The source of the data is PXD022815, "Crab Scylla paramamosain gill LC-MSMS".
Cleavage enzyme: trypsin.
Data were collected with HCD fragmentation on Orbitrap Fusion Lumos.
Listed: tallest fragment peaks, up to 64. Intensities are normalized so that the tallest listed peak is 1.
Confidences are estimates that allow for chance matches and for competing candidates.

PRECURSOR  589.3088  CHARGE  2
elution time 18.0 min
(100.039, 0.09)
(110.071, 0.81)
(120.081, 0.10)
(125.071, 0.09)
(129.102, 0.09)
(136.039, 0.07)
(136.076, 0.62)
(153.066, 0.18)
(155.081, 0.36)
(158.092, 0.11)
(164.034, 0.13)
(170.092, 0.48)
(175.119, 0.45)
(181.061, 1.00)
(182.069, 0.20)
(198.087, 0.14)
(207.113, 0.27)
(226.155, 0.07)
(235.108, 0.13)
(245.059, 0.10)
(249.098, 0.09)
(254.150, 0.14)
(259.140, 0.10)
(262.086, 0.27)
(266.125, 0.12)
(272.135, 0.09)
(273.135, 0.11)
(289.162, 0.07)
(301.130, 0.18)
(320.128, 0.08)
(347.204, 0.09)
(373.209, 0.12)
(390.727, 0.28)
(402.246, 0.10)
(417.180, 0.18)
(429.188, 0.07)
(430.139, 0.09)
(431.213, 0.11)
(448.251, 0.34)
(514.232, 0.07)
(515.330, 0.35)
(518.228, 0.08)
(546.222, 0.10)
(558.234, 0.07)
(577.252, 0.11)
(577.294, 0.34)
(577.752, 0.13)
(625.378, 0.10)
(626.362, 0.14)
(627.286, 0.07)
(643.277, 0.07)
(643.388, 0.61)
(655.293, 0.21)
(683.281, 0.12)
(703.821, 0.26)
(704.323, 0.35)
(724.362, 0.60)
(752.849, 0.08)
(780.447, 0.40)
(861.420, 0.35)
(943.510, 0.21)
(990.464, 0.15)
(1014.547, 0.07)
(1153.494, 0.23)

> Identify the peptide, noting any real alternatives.
  YAYHQLLNR, 99%

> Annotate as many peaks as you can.
y1+ = 175.119; y2+ = 289.162; y3+ = 402.246; y4+ = 515.330; y5+ = 643.388; y6+ = 780.447; y6++ = 390.727; y7+ = 943.510; y8+ = 1014.547; b2+ = 235.108; y1-NH3+ = 158.092; y2-NH3+ = 272.135; y5-NH3+ = 626.362; a2+ = 207.113; internal YHQ = 429.188; imm. H = 110.071; imm. Y = 136.076

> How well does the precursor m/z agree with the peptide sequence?
Theoretical m/z = 589.3093, thus error = -0.8 ppm.

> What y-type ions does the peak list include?
y1, y2, y3, y4, y5, y6, y7 and y8.

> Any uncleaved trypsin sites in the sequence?
None present.

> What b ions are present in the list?
b2.